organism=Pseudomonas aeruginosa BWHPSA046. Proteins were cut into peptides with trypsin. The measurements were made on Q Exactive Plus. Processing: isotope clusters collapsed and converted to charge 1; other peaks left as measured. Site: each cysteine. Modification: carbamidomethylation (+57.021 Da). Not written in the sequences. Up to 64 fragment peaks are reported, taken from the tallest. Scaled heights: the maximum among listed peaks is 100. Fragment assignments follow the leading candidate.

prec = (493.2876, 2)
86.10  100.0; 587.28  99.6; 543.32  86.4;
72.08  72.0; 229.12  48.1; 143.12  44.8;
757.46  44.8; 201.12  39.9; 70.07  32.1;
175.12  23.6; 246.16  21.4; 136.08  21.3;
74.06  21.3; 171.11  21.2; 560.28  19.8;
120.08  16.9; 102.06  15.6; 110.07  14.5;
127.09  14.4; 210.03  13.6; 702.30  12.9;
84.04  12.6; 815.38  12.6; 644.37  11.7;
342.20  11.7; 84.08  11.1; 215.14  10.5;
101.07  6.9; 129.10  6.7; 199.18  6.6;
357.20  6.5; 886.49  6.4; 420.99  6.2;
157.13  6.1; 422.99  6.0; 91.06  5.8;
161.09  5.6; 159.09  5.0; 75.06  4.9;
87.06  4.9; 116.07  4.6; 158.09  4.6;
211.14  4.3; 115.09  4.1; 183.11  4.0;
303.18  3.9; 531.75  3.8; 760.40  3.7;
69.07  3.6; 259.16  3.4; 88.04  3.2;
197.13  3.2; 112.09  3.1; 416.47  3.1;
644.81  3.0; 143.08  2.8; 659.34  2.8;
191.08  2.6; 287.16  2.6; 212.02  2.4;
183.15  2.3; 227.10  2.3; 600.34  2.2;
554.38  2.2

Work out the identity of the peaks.
175.12: y1 | 543.32: y5 | 644.37: y6 | 757.46: y7 | 229.12: b2 | 342.20: b3 | 158.09: y1-NH3 | 201.12: a2 | 183.15: PI-CO internal | 197.13: LT-H2O internal | 211.14: PI internal | 215.14: LT internal | 70.07: imm P | 72.08: imm V | 74.06: imm T | 84.04: imm E-H2O | 86.10: imm L/I | 102.06: imm E | 112.09: imm R-NH3

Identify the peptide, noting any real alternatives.
VELTPITGR
Chance of being right: 0.99

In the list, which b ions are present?
b2 and b3.

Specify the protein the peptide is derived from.
Dual-specificity RNA pseudouridine synthase RluA (GNQ48_21885, A0A077JSL8), residues 144 to 152 (other genes whose proteins hold it: 3).

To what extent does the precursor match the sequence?
Theoretical m/z = 493.2875, thus error = +0.3 ppm.